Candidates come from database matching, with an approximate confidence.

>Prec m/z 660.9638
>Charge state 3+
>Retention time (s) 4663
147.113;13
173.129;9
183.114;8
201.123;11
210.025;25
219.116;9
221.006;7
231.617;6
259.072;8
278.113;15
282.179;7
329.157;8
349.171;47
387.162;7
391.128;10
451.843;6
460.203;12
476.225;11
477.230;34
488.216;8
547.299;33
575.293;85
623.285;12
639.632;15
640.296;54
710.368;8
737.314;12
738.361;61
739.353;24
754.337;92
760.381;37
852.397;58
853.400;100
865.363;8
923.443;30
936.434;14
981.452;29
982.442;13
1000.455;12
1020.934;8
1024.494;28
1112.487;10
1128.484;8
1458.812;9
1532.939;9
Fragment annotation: 147.113 y1 | 349.171 y3 | 477.230 y4 | 640.296 y5 | 754.337 y6 | 853.400 y7 | 1000.455 y8 | 329.157 b3 | 476.225 b4 | 575.293 b5 | 738.361 b6 | 852.397 b7 | 981.452 b8 | 1128.484 b9 | 460.203 y4-NH3 | 737.314 y6-NH3 | 982.442 y8-H2O | 547.299 a5 | 710.368 a6 | 639.632 parent-CH4SO+++ | 278.113 int. YN | 391.128 int. NEM[Oxidation]
Best candidate: GRDFVYNEM[Oxidation]VNYQSDK
Probability: 0.99
Could also be: none close
Explained intensity: 71%
Source protein: Acetyl-coenzyme A synthetase (acsA, O25686)
Location: 238-253
Residues the ladder does not order: G1-D3, S14-D15

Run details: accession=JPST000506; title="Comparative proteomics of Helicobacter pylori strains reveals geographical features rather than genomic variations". Experimental condition: organism: Helicobacter pylori. Digest: trypsin.